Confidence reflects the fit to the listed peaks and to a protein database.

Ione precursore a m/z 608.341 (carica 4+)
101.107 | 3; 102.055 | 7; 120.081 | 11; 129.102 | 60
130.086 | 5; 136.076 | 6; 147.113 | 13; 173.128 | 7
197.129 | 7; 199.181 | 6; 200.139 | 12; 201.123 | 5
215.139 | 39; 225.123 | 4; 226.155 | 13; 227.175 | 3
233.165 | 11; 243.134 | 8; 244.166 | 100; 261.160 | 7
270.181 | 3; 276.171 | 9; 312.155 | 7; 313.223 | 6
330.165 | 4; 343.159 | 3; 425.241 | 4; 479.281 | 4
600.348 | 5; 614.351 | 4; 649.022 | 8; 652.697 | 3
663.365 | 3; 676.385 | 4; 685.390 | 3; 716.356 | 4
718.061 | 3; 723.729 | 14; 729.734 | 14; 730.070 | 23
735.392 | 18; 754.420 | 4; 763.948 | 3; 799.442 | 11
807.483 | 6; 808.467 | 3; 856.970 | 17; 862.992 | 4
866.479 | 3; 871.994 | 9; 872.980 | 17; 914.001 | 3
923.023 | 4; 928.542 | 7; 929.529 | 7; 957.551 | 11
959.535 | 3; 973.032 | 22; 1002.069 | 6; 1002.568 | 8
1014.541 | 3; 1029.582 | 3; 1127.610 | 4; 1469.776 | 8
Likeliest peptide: EISIFKPSDRIGKPYIQVDPK (very high)
Formula: C112H180N28O32
Monoisotopic mass: 2429.3318 Da
Intensity explained: 66%
Bond coverage: 10 of 20
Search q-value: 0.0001
Protein match: Succinate CoA transferase (Amuc_0206, B2UMA1)
Observed mass: 2429.335 Da
Fragment matches:
244.17: y2
129.10: y1-H2O
215.14: a2
730.07: y19+++
856.97: y15++
729.73: b19+++
226.16: y2-H2O
147.11: y1
120.08: F immonium
799.44: y14-H2O++
233.17: int(IF-CO)
276.17: int(FK)
243.13: b2
173.13: int(IS-CO)
312.16: b3-H2O
261.16: int(IF)
102.06: a1
136.08: Y immonium
201.12: int(IS)
130.09: y1-NH3
330.17: b3
425.24: b4-H2O
716.36: int(PYIQVD)
1127.61: y10-NH3
225.12: b2-H2O
923.02: b16++
614.35: y16+++
663.37: y17+++
866.48: b15++
959.54: y8
343.16: int(QVD)
914.00: b16-H2O++
101.11: K immonium

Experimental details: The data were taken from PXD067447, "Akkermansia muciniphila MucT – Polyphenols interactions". Material from Akkermansia muciniphila ATCC BAA-835 was analysed. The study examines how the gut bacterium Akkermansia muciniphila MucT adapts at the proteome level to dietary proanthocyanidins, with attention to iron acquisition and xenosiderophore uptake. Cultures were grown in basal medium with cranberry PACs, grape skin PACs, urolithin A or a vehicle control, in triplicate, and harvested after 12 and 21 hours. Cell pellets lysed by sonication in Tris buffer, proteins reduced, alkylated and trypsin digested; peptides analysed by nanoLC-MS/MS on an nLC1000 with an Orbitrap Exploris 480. Experimental condition: strain: MucT (ATCC BAA-835); material: cells; medium: basal medium; treatment: vehicle control; time: 21 h. Digestion enzyme: trypsin. Instrument and fragmentation method: Orbitrap Exploris 480, HCD.